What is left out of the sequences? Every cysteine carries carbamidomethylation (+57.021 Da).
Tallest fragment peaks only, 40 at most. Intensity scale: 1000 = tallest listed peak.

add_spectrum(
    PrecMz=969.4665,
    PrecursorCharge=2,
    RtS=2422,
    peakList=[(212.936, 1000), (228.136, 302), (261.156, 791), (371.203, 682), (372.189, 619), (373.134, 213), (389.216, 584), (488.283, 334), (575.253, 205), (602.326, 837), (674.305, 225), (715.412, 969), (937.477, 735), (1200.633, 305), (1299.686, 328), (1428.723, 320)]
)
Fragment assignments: 261.156 = y2, 389.216 = y3, 488.283 = y4, 602.326 = y5, 715.412 = y6, 1200.633 = y10, 1299.686 = y11, 1428.723 = y12, 371.203 = y3-H2O, 372.189 = y3-NH3, 575.253 = b5-CH4SO, 937.477 = precursor-CH4SO^2, 228.136 = internal LN, 373.134 = internal DEQ
ID: M(ox)SM(ox)KEVDEQLLNVQNK
Certainty: 50%
Could also be: M(ox)SM(ox)KEVDEQILNVQNK, probability 50%
Leucine and isoleucine cannot be told apart here.
Measured neutral mass: 1936.918 Da

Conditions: Origin (species): Dreissena polymorpha. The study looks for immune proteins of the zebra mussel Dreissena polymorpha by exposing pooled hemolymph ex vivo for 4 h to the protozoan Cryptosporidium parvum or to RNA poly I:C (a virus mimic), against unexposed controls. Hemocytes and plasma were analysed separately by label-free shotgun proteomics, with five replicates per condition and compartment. The sample was digested using trypsin. Mass spectrometer used: Q Exactive HF.